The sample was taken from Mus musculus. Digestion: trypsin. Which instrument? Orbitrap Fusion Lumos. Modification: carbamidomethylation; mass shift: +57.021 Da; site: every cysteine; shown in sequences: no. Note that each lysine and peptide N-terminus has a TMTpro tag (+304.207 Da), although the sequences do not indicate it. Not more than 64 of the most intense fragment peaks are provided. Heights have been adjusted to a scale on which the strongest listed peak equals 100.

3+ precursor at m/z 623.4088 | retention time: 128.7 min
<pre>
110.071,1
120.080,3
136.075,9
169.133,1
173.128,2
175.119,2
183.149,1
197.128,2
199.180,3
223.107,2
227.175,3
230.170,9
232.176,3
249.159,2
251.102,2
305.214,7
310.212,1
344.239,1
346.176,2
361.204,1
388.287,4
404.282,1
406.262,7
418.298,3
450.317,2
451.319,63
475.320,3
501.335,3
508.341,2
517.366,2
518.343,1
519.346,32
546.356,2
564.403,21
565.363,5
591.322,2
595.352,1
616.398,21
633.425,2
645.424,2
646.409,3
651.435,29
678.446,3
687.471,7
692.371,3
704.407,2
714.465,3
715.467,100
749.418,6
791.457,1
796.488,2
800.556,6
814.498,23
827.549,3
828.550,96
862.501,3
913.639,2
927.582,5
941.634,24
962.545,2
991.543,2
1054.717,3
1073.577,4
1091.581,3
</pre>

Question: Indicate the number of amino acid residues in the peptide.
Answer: It contains 11 residues.

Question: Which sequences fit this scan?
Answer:
1. TLPVLLLYSIK (prob. 0.99)

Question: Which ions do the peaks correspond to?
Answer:
136.075 imm(Y)
169.133 internal-PV-CO
197.128 internal-PV
199.180 internal-LL-CO
223.107 internal-YS-CO
227.175 internal-LL
251.102 internal-YS
305.214 tag ion
310.212 internal-LPV
406.262 b1
451.319 y1
501.335 b2-H2O
519.346 b2
564.403 y2
616.398 b3
633.425 y3-H2O
651.435 y3
687.471 a4
715.467 b4
796.488 y4-H2O
800.556 a5
814.498 y4
828.550 b5
913.639 a6
927.582 y5
941.634 b6
1054.717 b7

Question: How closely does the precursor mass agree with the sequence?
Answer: The computed m/z is 623.4087; the error is therefore +0.1 ppm.